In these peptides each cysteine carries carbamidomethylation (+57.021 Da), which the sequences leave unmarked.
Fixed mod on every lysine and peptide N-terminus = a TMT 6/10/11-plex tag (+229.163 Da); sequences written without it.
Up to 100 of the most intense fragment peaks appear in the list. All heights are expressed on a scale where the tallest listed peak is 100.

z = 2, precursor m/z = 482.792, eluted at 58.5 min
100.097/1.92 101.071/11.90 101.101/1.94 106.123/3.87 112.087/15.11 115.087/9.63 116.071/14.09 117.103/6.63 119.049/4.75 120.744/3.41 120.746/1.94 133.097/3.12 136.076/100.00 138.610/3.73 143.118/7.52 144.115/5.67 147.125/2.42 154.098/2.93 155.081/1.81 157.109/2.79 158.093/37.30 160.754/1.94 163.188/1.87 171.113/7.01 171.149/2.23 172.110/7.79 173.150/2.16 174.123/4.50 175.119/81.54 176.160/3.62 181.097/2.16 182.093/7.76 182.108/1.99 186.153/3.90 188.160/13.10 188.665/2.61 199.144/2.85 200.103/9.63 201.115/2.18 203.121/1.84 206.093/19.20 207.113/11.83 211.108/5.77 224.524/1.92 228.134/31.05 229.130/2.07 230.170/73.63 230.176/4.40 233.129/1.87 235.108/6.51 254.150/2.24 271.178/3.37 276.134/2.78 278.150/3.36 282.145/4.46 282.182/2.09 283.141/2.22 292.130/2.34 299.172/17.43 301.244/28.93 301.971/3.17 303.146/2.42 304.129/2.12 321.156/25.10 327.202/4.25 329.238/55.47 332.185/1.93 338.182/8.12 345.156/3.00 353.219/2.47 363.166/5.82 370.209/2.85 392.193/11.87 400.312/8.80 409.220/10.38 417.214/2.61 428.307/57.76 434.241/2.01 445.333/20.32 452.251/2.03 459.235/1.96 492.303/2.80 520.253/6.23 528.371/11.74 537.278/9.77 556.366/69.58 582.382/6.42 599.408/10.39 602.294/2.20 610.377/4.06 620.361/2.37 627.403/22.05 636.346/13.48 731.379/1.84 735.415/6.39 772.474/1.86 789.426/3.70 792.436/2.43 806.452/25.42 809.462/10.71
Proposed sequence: VLGGAYR (prob. 70%)
Measured neutral mass: 963.569 Da
Assignments: 112.09 imm. R-NH3; 136.08 imm. Y; 143.12 internal LG-CO; 157.11 y1-H2O; 158.09 y1-NH3; 171.11 internal LG; 175.12 y1; 207.11 internal AY-CO; 228.13 internal LGG; 230.17 tag ion; 235.11 internal AY; 292.13 internal GAY; 299.17 internal LGGA; 301.24 a1; 321.16 y2-NH3; 329.24 b1; 338.18 y2; 392.19 y3-NH3; 409.22 y3; 528.37 a4; 556.37 b4; 599.41 a5; 627.40 b5; 636.35 y6

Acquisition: Source species: Drosophila melanogaster. iPOND (isolation of proteins on nascent DNA) coupled to TMT quantitative proteomics was used to identify replication fork-associated proteins in post-MZT Drosophila embryos and cultured S2 cells. EdU pulse-labelled samples were compared with thymidine chase controls across biological replicates multiplexed in one TMT experiment per system. The sample: material: whole embryos; time: 3-5 h after egg laying (post-MZT); extract: iPOND streptavidin pull-down of EdU-labelled nascent chromatin; multiplexed conditions: EdU pulse and thymidine chase replicates. Proteolytic enzyme: trypsin. Peptide fragmentation: HCD.